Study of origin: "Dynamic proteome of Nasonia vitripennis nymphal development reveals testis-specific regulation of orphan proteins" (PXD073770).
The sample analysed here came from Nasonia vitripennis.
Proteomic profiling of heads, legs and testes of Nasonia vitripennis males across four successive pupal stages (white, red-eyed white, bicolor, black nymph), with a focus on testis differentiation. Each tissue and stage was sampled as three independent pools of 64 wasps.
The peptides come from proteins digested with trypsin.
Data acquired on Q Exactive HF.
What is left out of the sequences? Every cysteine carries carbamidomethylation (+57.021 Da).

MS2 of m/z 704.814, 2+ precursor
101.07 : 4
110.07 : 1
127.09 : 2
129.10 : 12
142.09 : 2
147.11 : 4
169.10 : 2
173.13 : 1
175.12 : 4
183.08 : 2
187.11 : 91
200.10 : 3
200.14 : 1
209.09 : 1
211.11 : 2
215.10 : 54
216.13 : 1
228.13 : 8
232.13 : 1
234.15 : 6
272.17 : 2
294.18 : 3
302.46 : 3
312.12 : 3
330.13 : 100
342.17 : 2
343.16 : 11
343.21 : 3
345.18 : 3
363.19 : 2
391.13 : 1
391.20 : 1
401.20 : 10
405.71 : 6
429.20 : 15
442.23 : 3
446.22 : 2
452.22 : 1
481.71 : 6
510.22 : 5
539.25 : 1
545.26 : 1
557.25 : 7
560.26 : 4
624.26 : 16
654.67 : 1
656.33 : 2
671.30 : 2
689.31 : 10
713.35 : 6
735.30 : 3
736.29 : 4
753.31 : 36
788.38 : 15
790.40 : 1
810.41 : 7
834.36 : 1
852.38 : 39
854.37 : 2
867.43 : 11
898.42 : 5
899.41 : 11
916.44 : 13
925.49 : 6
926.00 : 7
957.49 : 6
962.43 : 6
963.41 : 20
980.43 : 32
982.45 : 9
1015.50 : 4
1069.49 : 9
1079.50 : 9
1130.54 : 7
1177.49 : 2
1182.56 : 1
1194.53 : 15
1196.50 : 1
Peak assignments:
ion	m/z
y1	147.11
y2	234.15
y3	363.19
y4	510.22
y5	624.26
y6	753.31
y7	852.38
y8	980.43
y9	1079.50
y10	1194.53
b2	215.10
b3	330.13
b4	429.20
b5	557.25
b6	656.33
b8	899.41
y1-H2O	129.10
y2-H2O	216.13
y3-H2O	345.18
y4-CH4SO	446.22
y5-CH4SO	560.26
y6-CH4SO	689.31
y6-H2O	735.30
y7-CH4SO	788.38
y7-H2O	834.36
y8-CH4SO	916.44
y8-H2O	962.43
y8-NH3	963.41
y8-H2O++	481.71
y9-CH4SO	1015.50
y10-CH4SO	1130.54
y10-NH3	1177.49
b3-H2O	312.12
b5-H2O	539.25
b9-CH4SO	982.45
a2	187.11
a4	401.20
internal VQ-CO	200.14
internal VQ	228.13
internal DVQ	343.16
internal ENM(+15.99)	391.13
internal VDVQ	442.23
imm Q	101.07
Possible sequences:
#1 DVDVQVENM(+15.99)ESK (99%)
Molecular formula: C56H93N15O25S
Calculated monoisotopic mass: 1407.6188 Da
Intensity explained: 84%
Measured neutral mass: 1407.613 Da
Stretches of unproven order: D1-V2